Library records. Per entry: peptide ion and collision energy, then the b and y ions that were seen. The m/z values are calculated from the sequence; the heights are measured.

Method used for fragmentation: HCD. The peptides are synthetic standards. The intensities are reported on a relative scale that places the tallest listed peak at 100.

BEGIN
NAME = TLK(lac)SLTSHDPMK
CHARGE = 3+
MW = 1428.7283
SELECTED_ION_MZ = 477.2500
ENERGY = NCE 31
mass/charge;Height;label
147.113;91;y1
215.139;35;b2
278.153;15;y2
357.666;4;y6++
358.713;1;b6++
375.206;100;y3
408.189;10;y7++
415.255;8;b3
464.731;3;y8++
490.233;20;y4
502.287;8;b4
508.247;20;y9++
576.798;2;b10++
608.306;64;y10++
627.292;7;y5
664.848;4;y11++
714.324;22;y6
815.372;30;y7
928.456;13;y8
1015.488;14;y9
1055.537;1;b9
END

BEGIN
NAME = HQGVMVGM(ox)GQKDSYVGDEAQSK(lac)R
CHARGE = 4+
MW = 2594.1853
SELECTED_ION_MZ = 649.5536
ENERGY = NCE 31
mass/charge;Height;label
162.077;4;b3++
175.119;31;y1
266.125;25;b2
295.666;18;y4++
355.176;5;b7++
375.235;18;y2
422.215;28;b4
453.220;6;y7++
462.267;59;y3
481.731;2;y8++
521.234;9;b10++
531.265;4;y9++
553.255;14;b5
564.261;12;b16+++
590.326;100;y4
642.795;26;b12++
652.324;46;b6
656.312;30;y11++
661.363;61;y5
686.311;3;b13++
709.345;3;b7
767.842;1;b14++
790.405;6;y6
856.380;8;b8
905.432;12;y7
913.402;14;b9
962.454;20;y8
1041.460;11;b10
1165.541;5;y21++
1211.044;2;b22++
END

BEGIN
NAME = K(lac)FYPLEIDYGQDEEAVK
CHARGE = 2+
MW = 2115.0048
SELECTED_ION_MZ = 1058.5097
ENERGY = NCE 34
mass/charge;Height;label
147.113;13;y1
246.181;11;y2
317.218;12;y3
348.192;100;b2
446.261;13;y4
511.255;100;b3
575.304;16;y5
577.254;3;y10++
608.308;3;b4
690.330;12;y6
721.392;3;b5
803.386;6;y14++
818.389;5;y7
850.435;2;b6
875.411;33;y8
884.917;5;y15++
1038.474;47;y9
1153.501;42;y10
1266.585;31;y11
1395.627;25;y12
1508.712;13;y13
1605.764;55;y14
1768.828;7;y15
END

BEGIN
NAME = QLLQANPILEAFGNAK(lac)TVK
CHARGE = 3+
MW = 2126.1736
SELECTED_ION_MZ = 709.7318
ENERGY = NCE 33
mass/charge;Height;label
147.113;14;y1
242.150;22;b2
246.181;6;y2
347.229;20;y3
355.234;13;b3
468.761;7;y8++
483.293;12;b4
547.345;21;y4
554.330;11;b5
618.382;17;y5
625.343;5;y11++
668.373;100;b6
732.425;20;y6
765.425;14;b7
789.446;98;y7
878.509;31;b8
936.515;77;y8
991.594;5;b9
1007.552;46;y9
1120.636;2;b10
1136.595;41;y10
1191.673;3;b11
1249.679;50;y11
1362.763;2;y12
1459.816;2;y13
END

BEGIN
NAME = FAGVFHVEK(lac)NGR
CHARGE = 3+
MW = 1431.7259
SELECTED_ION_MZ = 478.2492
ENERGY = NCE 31
mass/charge;Height;label
175.119;7;y1
219.113;51;b2
232.140;7;y2
273.653;1;y4++
276.134;10;b3
330.169;3;b6++
346.183;12;y3
375.203;2;b4
387.709;1;y6++
456.238;76;y7++
522.271;2;b5
529.773;56;y8++
546.299;22;y4
579.307;8;y9++
601.304;1;b10++
607.817;100;y10++
643.336;76;y11++
659.330;2;b6
675.342;71;y5
758.398;1;b7
774.410;85;y6
911.469;42;y7
1058.538;13;y8
1157.606;1;y9
END